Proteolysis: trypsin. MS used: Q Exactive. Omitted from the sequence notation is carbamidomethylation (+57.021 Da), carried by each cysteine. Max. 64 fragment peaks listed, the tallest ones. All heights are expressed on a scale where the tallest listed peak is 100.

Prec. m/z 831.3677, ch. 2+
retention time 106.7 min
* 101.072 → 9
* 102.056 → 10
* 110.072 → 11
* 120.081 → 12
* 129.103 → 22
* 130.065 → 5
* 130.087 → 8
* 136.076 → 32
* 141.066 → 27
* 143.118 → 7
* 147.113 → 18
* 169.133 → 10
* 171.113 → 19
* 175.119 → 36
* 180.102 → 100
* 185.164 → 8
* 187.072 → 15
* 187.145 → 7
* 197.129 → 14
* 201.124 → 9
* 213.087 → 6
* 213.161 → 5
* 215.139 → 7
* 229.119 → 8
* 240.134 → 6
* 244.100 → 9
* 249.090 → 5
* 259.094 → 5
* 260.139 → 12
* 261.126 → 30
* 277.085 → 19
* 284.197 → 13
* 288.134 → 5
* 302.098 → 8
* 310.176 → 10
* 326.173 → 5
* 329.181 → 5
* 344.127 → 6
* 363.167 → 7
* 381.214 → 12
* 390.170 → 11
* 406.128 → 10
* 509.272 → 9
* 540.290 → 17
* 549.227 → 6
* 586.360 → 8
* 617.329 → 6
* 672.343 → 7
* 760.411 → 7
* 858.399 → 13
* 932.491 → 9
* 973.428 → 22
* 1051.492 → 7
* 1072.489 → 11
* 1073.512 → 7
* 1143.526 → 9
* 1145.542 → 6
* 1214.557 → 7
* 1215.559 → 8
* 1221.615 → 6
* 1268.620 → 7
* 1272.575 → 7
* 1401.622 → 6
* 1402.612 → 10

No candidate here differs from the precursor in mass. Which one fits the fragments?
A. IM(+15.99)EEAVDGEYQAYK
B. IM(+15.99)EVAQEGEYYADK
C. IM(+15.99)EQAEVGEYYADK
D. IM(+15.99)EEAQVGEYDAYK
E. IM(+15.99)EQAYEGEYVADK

Answer A: IM(+15.99)EEAVDGEYQAYK. b and y ions matched: 13 for A, 5 for B, 5 for C, 9 for D and 5 for E.

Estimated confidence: 99%
Labelled peaks: {"y1+": 147.113, "y2+": 310.176, "y3+": 381.214, "y4+": 509.272, "y5+": 672.343, "y7+": 858.399, "y8+": 973.428, "y9+": 1072.489, "y10+": 1143.526, "y11+": 1272.575, "y12+": 1401.622, "b2+": 261.126, "b3+": 390.170, "y1-H2O+": 129.103, "y1-NH3+": 130.087, "b2-CH4SO+": 197.129, "b3-CH4SO+": 326.173, "int(DGE)": 302.098, "int(YQA)": 363.167, "int(M(+15.99)EE)": 406.128, "Q immonium": 101.072, "E immonium": 102.056, "Y immonium": 136.076}